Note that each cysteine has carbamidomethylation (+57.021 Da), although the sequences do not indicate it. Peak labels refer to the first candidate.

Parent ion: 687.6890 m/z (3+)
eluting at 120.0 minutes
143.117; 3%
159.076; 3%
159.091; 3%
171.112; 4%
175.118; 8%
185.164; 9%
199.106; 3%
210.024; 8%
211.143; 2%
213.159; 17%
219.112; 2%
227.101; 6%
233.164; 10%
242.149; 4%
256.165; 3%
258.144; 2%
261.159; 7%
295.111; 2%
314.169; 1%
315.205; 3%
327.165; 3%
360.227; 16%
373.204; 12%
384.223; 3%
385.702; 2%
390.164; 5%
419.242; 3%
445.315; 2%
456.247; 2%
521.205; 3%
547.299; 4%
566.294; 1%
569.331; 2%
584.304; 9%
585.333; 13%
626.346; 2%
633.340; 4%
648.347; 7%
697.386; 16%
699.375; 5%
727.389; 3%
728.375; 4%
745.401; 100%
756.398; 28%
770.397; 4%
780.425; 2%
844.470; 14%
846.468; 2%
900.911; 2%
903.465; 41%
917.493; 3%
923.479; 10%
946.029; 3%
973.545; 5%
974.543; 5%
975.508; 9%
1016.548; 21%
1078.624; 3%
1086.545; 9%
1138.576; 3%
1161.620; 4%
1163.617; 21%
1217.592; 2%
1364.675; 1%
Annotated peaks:
mz,ion
171.112,int(PT-28)
175.118,y1
199.106,int(PT)
211.143,int(LP)
227.101,int(PE)
242.149,int(LQ)
256.165,b3
295.111,int(YM)
314.169,int(AEL)
327.165,int(PTQ)
373.204,y6^2
384.223,b4
390.164,int(PEY)
419.242,y3
521.205,int(PEYM)
547.299,y4
566.294,b6-18
584.304,b6
648.347,y5
697.386,b7
727.389,y6-18
728.375,y6-17
745.401,y6
844.470,y7
923.479,b9
975.508,y8
1086.545,b10
1138.576,y9
1217.592,b11
1364.675,y11
First choice: AALQAELPEYMVPTQLMR
Confidence: confident
Chemical formula: C91H149N23O27S2
Monoisotopic mass: 2060.0435 Da
Precursor error: +0.8 ppm
Intensity explained: 50%
Bond coverage: 12 of 17
From protein: PvdL (pvdL, Q9I157)
Taxon: Pseudomonas aeruginosa
Precursor neutral mass: 2060.045 Da

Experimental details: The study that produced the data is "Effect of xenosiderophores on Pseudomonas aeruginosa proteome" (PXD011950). This one is from Pseudomonas aeruginosa PAO1. Sample conditions: strain: PAO1; material: cell lysate; medium: iron-starvation medium. Proteolysis: trypsin. Instrument of acquisition: Q Exactive.